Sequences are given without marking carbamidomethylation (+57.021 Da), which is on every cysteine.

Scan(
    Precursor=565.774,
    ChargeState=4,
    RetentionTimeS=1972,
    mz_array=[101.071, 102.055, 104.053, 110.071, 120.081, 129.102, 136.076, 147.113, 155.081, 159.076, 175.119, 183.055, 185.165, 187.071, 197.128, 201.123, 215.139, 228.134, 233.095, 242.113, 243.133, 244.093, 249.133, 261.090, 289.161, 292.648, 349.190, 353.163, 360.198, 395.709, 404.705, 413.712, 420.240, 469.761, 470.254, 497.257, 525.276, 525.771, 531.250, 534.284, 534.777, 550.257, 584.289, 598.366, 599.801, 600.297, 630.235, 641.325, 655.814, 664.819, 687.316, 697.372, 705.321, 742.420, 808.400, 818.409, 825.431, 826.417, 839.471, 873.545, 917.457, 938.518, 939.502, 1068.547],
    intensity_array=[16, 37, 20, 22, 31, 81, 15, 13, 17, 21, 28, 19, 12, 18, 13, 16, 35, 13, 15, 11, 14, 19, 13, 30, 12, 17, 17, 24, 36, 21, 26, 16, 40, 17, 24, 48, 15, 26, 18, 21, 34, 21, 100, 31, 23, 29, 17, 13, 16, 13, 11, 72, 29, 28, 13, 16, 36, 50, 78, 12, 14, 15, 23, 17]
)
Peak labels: 175.12 y1, 289.16 y2, 360.20 y3, 497.26 y4, 249.13 y4²⁺, 584.29 y5, 292.65 y5²⁺, 697.37 y6, 349.19 y6²⁺, 826.42 y7, 413.71 y7²⁺, 939.50 y8, 470.25 y8²⁺, 1068.55 y9, 534.78 y9²⁺, 600.30 y10²⁺, 664.82 y11²⁺, 129.10 b2²⁺, 705.32 b6, 353.16 b6²⁺, 818.41 b7, 531.25 b9²⁺, 808.40 y7-H2O, 404.71 y7-H2O²⁺, 525.77 y9-H2O²⁺, 655.81 y11-H2O²⁺, 641.33 b6-CH4SO, 687.32 b6-H2O, 159.08 int. EG-CO, 187.07 int. EG, 201.12 int. LS, 215.14 int. EI-CO, 228.13 int. LN, 233.10 int. EM-CO, 243.13 int. EI, 244.09 int. NE, 261.09 int. EM, 102.06 immonium E, 104.05 immonium M, 110.07 immonium H
Proposed sequence: KKM(ox)EGDLNEMEIQ(deam)LSHANR
Confidence in the match: very strong
Not ruled out: -
PTMs: oxidation on M3 and deamidation on Q13; Chemical formula: C92H154N28O34S2; Monoisotopic mass: 2259.0624 Da; Cleavages seen: 14 of 18; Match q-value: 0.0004; Measured neutral mass: 2259.067 Da

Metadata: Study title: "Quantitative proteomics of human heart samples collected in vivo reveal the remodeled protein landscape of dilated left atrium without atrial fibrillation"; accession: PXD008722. Organism of origin: Homo sapiens. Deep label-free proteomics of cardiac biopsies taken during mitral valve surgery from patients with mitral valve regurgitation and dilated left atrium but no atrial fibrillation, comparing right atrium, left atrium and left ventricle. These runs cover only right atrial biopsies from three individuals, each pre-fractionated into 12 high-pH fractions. The sample: material: right atrium biopsy; clinical group: mitral valve regurgitation; fraction: 4. The digestion used trypsin. Mass spectrometer: Q Exactive. Fragmentation method: HCD.